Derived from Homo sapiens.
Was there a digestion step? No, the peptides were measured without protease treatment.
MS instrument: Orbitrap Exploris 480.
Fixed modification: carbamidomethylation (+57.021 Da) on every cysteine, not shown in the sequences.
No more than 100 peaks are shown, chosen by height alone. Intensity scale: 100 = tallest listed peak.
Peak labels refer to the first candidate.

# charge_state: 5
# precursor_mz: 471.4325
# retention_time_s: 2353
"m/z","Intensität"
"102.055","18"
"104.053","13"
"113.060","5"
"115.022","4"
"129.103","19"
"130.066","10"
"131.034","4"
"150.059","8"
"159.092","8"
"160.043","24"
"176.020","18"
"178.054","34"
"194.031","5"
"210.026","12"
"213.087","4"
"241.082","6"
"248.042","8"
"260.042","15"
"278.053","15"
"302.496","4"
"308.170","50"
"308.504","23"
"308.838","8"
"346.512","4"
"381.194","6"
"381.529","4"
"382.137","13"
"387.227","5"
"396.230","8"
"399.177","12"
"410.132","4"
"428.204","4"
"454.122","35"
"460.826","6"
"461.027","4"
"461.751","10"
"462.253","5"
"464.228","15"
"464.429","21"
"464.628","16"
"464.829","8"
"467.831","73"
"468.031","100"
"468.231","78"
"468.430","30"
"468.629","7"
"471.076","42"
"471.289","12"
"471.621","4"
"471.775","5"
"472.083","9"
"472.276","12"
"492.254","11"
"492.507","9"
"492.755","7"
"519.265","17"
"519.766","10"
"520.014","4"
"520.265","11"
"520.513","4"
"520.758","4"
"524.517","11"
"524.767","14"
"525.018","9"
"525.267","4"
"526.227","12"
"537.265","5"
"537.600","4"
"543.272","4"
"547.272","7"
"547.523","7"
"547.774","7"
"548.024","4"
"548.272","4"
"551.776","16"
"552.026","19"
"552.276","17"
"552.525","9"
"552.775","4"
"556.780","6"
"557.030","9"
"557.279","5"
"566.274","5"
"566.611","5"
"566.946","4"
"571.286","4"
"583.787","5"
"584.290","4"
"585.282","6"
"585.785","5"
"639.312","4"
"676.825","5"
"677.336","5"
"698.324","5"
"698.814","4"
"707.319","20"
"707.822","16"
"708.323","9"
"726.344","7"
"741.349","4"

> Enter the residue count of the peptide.
Its length is 18 residues.

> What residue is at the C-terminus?
M (methionine).

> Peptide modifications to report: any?
No.

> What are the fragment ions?
150.059,y1
461.751,y7²⁺
308.170,y7³⁺
519.265,y8²⁺
346.512,y8³⁺
583.787,y9²⁺
676.825,y10²⁺
741.349,y11²⁺
537.265,y12³⁺
566.274,y13³⁺
241.082,b2-H2O
526.227,b4-H2O
639.312,b5-H2O
726.344,b6-H2O
585.282,b9-H2O²⁺
707.319,b11-H2O²⁺
102.055,a1
467.831,p-H2O⁵⁺
468.031,p-NH3⁵⁺
104.053,immonium M
159.092,immonium W
308.504,y7³⁺ M+1
308.838,y7³⁺ M+2
462.253,y7²⁺ M+1
468.231,p-NH3⁵⁺ M+1
468.430,p-NH3⁵⁺ M+2
468.629,p-NH3⁵⁺ M+3
519.766,y8²⁺ M+1
520.265,y8²⁺ M+2
537.600,y12³⁺ M+1
566.611,y13³⁺ M+1
566.946,y13³⁺ M+2
584.290,y9²⁺ M+1
585.785,b9-H2O²⁺ M+1
707.822,b11-H2O²⁺ M+1
708.323,b11-H2O²⁺ M+2

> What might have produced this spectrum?
1) EEERLSKEWEDSKRWSKM 99%

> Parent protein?
Chromogranin-A (CHGA, P10645), residues 328 to 345.